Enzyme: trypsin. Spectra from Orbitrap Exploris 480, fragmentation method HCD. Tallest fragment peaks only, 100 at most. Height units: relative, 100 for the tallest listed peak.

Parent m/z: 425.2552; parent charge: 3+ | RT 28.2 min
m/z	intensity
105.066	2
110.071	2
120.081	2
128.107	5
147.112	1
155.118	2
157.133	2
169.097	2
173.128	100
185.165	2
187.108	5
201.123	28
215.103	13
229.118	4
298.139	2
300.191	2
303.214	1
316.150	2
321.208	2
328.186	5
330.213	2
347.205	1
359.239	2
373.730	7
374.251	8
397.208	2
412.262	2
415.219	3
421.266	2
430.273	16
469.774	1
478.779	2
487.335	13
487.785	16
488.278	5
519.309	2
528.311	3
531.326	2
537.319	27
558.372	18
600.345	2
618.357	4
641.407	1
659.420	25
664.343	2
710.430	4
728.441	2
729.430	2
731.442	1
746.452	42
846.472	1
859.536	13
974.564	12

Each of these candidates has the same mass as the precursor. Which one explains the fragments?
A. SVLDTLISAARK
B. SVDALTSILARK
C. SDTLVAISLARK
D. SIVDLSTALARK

It is D, SIVDLSTALARK. Per candidate, the matched b and y ions number 10 for A, 5 for B, 4 for C and 17 for D.

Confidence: firm, 99%
Marked peaks: 147.112 = y(1), 173.128 = a(2), 187.108 = VD-CO internal, 201.123 = b(2), 215.103 = VD internal, 229.118 = DL internal, 298.139 = DLS-H2O internal, 300.191 = b(3), 303.214 = y(2), 316.150 = DLS internal, 321.208 = y(6)-H2O 2+, 328.186 = IVD internal, 330.213 = y(6) 2+, 373.730 = y(7) 2+, 374.251 = y(3), 397.208 = b(4)-H2O, 415.219 = b(4), 421.266 = y(8)-H2O 2+, 430.273 = y(8) 2+, 478.779 = y(9)-H2O 2+, 487.335 = y(4), 487.785 = y(9) 2+, 537.319 = y(10) 2+, 558.372 = y(5), 641.407 = y(6)-H2O, 659.420 = y(6), 728.441 = y(7)-H2O, 729.430 = y(7)-NH3, 746.452 = y(7), 859.536 = y(8), 974.564 = y(9)